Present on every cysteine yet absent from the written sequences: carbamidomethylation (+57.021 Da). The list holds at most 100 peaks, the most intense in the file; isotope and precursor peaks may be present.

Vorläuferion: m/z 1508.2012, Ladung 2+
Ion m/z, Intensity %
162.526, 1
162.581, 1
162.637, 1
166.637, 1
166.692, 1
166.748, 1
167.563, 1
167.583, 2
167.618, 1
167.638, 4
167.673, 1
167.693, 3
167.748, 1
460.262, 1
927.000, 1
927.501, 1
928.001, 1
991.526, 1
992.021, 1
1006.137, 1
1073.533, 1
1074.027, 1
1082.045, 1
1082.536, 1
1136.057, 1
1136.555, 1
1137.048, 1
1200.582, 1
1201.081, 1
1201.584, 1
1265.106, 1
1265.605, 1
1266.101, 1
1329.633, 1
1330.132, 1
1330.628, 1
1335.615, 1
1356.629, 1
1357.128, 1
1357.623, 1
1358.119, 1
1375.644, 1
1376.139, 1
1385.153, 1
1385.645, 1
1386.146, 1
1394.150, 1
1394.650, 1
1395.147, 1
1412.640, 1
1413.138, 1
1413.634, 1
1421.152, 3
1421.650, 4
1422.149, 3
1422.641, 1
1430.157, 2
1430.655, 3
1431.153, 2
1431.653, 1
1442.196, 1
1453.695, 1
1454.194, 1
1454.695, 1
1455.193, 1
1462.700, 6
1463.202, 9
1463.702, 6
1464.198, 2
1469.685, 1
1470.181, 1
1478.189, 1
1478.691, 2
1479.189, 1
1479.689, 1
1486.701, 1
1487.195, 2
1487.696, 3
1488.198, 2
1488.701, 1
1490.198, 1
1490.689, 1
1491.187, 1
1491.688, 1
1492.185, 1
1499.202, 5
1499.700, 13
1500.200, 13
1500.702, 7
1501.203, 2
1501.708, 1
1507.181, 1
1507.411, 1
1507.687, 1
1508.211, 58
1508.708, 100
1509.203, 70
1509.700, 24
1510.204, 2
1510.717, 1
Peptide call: VEEEEECEEGQIPRPRPQHPERER (firm)
Formula: C123H195N41O46S | Precursor error: -0.7 ppm | Matched intensity: 81% | Neutral mass: 3014.388 Da
Labelled peaks: 460.262 y3 | 927.000 y15 2+ | 991.526 y16 2+ | 1136.057 y18 2+ | 1200.582 y19 2+ | 1265.106 y20 2+ | 1329.633 y21 2+ | 1394.150 y22 2+ | 1356.629 b22 2+ | 1421.152 b23 2+ | 1385.153 y22-H2O 2+ | 1412.640 b23-NH3 2+ | 1499.202 precursor-H2O 2+ | 1499.700 precursor-NH3 2+ | 1508.211 precursor 2+ | 927.501 y15 2+ isotope | 928.001 y15 2+ 2nd isotope | 992.021 y16 2+ isotope | 1136.555 y18 2+ isotope | 1137.048 y18 2+ 2nd isotope | 1201.081 y19 2+ isotope | 1201.584 y19 2+ 2nd isotope | 1265.605 y20 2+ isotope | 1266.101 y20 2+ 2nd isotope | 1330.132 y21 2+ isotope | 1330.628 y21 2+ 2nd isotope | 1357.128 b22 2+ isotope | 1357.623 b22 2+ 2nd isotope | 1358.119 b22 2+ 3rd isotope | 1385.645 y22-H2O 2+ isotope | 1386.146 y22-H2O 2+ 2nd isotope | 1394.650 y22 2+ isotope | 1395.147 y22 2+ 2nd isotope | 1413.138 b23-NH3 2+ isotope | 1413.634 b23-NH3 2+ 2nd isotope | 1421.650 b23 2+ isotope | 1422.149 b23 2+ 2nd isotope | 1422.641 b23 2+ 3rd isotope | 1500.200 precursor-NH3 2+ isotope | 1500.702 precursor-NH3 2+ 2nd isotope | 1501.203 precursor-NH3 2+ 3rd isotope | 1508.708 precursor 2+ isotope | 1509.203 precursor 2+ 2nd isotope | 1509.700 precursor 2+ 3rd isotope

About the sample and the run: Metaproteomic survey of 17 fermented foods, each analysed in triplicate, to measure how much microbial protein contributes to the food proteome. This subset holds three tempeh runs. Protein cleavage by trypsin. The peptide ions were fragmented by HCD; the mass spectrometer was Orbitrap Exploris 480.